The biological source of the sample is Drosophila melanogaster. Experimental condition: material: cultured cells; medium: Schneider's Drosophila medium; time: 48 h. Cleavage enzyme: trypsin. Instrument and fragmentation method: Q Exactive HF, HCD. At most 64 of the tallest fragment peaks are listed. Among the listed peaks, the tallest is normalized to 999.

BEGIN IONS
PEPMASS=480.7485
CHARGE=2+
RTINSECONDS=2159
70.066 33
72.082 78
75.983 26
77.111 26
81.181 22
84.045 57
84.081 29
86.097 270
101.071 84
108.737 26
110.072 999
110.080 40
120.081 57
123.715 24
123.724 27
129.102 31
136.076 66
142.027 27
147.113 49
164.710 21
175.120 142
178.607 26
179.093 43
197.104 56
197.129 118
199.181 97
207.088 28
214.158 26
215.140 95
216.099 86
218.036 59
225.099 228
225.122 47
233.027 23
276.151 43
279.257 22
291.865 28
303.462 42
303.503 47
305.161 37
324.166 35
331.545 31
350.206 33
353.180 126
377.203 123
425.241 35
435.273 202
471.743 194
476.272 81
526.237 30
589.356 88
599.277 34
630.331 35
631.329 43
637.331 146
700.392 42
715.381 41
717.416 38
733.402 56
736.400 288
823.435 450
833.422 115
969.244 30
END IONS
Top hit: HSVSDIFR
Conf.: very high, 99%
PTMs: none
Theoretical neutral mass: 959.4825 Da
Explained intensity: 58%
Bonds covered: 5 of 7
Species: Drosophila melanogaster
Order not fixed by the main ion series: S4-D5, I6-F7
Peaks accounted for: 175.120 = y1 | 435.273 = y3 | 637.331 = y5 | 736.400 = y6 | 823.435 = y7 | 225.099 = b2 | 324.166 = b3 | 305.161 = y2-NH3 | 207.088 = b2-H2O | 197.104 = a2 | 471.743 = parent-H2O 2+ | 72.082 = V immonium | 86.097 = L/I immonium | 110.072 = H immonium | 120.081 = F immonium